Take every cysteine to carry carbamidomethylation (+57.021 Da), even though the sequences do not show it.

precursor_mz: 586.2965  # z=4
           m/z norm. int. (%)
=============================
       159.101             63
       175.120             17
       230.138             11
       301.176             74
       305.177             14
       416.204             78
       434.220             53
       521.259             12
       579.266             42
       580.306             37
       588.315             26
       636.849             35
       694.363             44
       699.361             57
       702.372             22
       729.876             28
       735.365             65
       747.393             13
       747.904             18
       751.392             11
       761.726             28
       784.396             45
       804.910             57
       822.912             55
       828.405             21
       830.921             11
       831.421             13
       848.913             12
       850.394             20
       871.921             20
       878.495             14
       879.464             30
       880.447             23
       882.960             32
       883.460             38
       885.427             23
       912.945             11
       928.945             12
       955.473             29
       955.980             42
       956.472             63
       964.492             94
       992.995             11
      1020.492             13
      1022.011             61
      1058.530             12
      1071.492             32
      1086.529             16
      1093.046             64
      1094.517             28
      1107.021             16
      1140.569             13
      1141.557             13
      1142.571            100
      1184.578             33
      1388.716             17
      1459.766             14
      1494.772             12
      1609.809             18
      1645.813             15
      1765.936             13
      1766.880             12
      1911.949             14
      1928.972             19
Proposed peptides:
1. RMEAPPEGADLVPLDRYDAAR (prob. 0.99)
Modified residues: none
Calculated mass: 2341.1485 Da
Precursor mass error: +3.6 ppm
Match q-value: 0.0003
Protein's organism: Mus musculus
Measured neutral mass: 2341.157 Da
Assigned peaks:
175.120 y1
751.392 y6
159.101 z1
230.138 z2
301.176 z3
416.204 z4
579.266 z5
735.365 z6
850.394 z7
580.306 z10 2+
636.849 z11 2+
694.363 z12 2+
729.876 z13 2+
822.912 z15 2+
955.473 z18 2+
305.177 c2
434.220 c3
699.361 c6
828.405 c7
885.427 c8
956.472 c9
1071.492 c10
1184.578 c11
747.393 c14 2+
804.910 c15 2+
882.960 c16 2+
964.492 c17 2+
1022.011 c18 2+
1093.046 c20 2+
1388.716 z12+H
1459.766 z13+H
883.460 c16 2+ 13C
955.980 z18 2+ 13C

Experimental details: Sampled organism(s): Mus musculus. Recorded for this sample: run type: fraction series; strain: C57BL/6; material: cerebellum; extract: synaptosome fraction; treatment: DSSO cross-linking; fraction: SCX fraction 19. Proteolysis was carried out with trypsin. Note that the data were acquired on LTQ Orbitrap Elite with ETD fragmentation.